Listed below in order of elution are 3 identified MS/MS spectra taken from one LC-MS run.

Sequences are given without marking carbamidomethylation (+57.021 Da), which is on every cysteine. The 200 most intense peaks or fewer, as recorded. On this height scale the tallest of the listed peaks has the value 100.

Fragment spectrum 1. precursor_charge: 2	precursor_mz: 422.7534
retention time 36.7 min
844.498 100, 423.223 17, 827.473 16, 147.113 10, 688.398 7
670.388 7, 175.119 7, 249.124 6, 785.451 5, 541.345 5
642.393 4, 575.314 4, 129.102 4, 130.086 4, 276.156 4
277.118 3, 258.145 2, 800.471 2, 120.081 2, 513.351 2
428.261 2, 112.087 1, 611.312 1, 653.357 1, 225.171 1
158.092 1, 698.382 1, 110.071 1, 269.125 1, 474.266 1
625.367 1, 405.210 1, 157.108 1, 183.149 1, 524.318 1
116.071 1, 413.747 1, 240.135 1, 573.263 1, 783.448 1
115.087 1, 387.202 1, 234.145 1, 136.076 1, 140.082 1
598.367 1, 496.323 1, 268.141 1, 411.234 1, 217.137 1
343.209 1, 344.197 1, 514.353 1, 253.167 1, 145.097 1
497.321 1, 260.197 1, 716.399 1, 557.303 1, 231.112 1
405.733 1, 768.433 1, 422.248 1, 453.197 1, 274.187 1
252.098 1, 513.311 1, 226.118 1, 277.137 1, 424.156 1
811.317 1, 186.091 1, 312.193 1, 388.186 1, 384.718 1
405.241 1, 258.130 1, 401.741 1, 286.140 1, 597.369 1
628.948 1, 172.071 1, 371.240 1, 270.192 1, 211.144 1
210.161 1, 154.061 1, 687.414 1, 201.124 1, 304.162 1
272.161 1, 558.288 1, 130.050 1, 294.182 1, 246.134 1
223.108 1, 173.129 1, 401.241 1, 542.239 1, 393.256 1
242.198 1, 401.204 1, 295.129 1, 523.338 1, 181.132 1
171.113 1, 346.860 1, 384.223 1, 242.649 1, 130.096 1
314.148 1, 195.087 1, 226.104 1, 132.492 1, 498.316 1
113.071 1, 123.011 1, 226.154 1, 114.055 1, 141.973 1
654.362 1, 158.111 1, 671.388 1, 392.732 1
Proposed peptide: RLTGLER
P(correct): 99%
Labelled peaks: prec = 844.498, y_6 = 688.398, b_6 = 670.388, y_1 = 175.119, b_5 = 541.345, a_6 = 642.393, y_5 = 575.314, a_5 = 513.351, b_4 = 428.261, immonium R-NH3 = 112.087, b_6-NH3 = 653.357, y_1-NH3 = 158.092, y_4 = 474.266, y_1-H2O = 157.108, b_5-NH3 = 524.318, prec-H2O++ = 413.747, b_4-NH3 = 411.234, a_5 M+1 = 514.353, b_2-NH3 = 253.167, y_5-H2O = 557.303, b_3 = 371.240, b_2 = 270.192, y_2 = 304.162, y_5-NH3 = 558.288, a_2 = 242.198, b_5-H2O = 523.338, b_6-NH3 M+1 = 654.362, y_1-H2O M+1 = 158.111, b_6 M+1 = 671.388

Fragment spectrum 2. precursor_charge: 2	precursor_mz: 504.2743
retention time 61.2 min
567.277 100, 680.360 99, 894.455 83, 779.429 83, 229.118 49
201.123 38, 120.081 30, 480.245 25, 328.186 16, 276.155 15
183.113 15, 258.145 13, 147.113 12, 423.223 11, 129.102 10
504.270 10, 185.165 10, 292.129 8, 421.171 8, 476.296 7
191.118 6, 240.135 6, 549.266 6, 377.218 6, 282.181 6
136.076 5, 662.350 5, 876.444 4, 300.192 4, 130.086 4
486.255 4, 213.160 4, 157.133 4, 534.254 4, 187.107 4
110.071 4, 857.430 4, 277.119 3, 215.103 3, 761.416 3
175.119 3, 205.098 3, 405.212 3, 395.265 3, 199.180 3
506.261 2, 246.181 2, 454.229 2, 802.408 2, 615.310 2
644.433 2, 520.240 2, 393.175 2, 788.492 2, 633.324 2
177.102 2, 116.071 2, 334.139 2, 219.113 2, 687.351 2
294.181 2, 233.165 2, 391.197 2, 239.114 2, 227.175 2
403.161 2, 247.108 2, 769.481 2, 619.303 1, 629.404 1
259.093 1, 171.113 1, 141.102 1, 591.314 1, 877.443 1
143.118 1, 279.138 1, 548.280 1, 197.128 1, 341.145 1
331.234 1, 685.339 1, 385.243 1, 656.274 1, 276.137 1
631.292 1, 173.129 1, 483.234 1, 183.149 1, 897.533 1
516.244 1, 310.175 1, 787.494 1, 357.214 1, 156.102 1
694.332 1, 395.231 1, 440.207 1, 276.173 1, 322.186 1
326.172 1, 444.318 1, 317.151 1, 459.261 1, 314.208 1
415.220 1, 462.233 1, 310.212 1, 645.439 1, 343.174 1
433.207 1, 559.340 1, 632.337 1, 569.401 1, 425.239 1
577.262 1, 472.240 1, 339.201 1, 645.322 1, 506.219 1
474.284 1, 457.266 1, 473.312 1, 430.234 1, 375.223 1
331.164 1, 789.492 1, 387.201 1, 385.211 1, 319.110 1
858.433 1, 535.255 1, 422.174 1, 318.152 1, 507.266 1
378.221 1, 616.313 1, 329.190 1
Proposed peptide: LDVLSGFEK
P(correct): 99%
Labelled peaks: y_5 = 567.277, y_6 = 680.360, y_8 = 894.455, y_7 = 779.429, b_2 = 229.118, a_2 = 201.123, immonium F = 120.081, y_4 = 480.245, b_3 = 328.186, y_2 = 276.155, y_2-H2O = 258.145, y_1 = 147.113, y_3 = 423.223, y_1-H2O = 129.102, prec++ = 504.270, internal-VL-CO = 185.165, internal-SGF = 292.129, internal-SGFE = 421.171, y_5-H2O = 549.266, y_6-H2O = 662.350, y_8-H2O = 876.444, a_3 = 300.192, y_1-NH3 = 130.086, internal-VL = 213.160, internal-DV-CO = 187.107, internal-FE = 277.119, internal-DV = 215.103, y_7-H2O = 761.416, internal-GF = 205.098, y_3-H2O = 405.212, internal-GF-CO = 177.102, internal-GFE = 334.139, y_8-H2O M+1 = 877.443, b_3-H2O = 310.175, internal-VLSG = 357.214, internal-DVLS = 415.220, y_4-H2O = 462.233, internal-SGFE M+1 = 422.174, b_3 M+1 = 329.190

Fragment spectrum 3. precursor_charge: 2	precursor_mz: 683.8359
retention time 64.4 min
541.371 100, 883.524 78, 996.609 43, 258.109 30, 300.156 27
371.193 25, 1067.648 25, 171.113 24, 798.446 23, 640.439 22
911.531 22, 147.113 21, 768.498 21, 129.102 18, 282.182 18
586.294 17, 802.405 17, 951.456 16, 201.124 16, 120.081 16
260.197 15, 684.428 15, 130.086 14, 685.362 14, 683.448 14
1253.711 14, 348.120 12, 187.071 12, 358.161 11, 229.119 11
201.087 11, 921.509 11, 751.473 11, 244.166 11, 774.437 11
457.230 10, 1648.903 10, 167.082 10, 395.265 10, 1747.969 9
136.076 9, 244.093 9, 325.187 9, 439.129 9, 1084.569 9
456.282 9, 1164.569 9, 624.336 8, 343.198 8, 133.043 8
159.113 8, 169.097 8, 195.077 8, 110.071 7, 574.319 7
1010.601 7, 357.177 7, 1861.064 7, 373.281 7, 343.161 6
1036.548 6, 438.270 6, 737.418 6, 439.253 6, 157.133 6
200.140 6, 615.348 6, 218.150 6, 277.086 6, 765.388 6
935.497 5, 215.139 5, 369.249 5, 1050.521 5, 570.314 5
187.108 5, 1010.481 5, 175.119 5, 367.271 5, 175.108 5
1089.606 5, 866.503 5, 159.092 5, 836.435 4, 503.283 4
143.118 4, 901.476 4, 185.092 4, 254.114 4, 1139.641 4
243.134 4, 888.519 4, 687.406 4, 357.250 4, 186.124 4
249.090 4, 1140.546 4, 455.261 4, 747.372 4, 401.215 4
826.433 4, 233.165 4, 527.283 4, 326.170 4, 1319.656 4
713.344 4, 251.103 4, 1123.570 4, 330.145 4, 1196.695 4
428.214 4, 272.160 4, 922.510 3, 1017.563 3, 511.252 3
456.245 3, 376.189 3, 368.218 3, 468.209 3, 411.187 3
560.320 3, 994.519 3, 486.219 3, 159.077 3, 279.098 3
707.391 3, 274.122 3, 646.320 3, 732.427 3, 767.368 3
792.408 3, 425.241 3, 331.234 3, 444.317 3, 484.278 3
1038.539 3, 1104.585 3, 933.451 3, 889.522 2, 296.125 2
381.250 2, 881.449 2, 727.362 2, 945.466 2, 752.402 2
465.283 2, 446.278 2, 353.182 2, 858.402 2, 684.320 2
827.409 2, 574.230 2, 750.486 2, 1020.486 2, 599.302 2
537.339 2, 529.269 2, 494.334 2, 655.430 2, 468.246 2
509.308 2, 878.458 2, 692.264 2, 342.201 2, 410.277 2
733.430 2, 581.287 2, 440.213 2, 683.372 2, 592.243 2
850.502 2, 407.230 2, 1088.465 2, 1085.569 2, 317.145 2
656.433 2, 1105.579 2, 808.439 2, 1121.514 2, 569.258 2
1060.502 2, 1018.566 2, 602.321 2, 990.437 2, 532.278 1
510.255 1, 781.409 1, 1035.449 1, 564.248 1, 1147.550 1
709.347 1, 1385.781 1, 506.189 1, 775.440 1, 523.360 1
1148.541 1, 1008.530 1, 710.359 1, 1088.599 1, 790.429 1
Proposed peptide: TTNVDEFNWLK
P(correct): 90%
Labelled peaks: y_1 = 147.113, y_1-H2O = 129.102, y_7 = 951.456, immonium F = 120.081, y_2 = 260.197, y_1-NH3 = 130.086, y_9 = 1164.569, y_8 = 1050.521, a_2 = 175.108, immonium W = 159.092, y_6 = 836.435, b_2-H2O = 185.092, y_4 = 560.320, y_5 = 707.391, y_7-H2O = 933.451, y_3 = 446.278, b_3 = 317.145, y_9-NH3 = 1147.550
Probably co-isolated: LGEALDQVPAIIK (2+, m/z 683.90): b_2 = 171.113, b_3 = 300.156, b_4 = 371.193, y_3 = 373.281, y_4 = 444.317, b_5 = 484.278, y_5 = 541.371, b_6 = 599.302, y_6 = 640.439, b_7 = 727.362, y_7 = 768.498, b_8 = 826.433, y_8 = 883.524, b_10 = 994.519, y_9 = 996.609, y_10 = 1067.648, y_11 = 1196.695, y_12 = 1253.711

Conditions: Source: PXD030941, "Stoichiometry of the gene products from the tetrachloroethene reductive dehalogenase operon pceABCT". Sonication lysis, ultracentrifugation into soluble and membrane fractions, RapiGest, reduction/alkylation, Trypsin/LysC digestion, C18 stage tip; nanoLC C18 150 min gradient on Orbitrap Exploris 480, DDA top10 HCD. Proteolytic enzyme: trypsin. Tandem mass spectra were obtained on Orbitrap Exploris 480.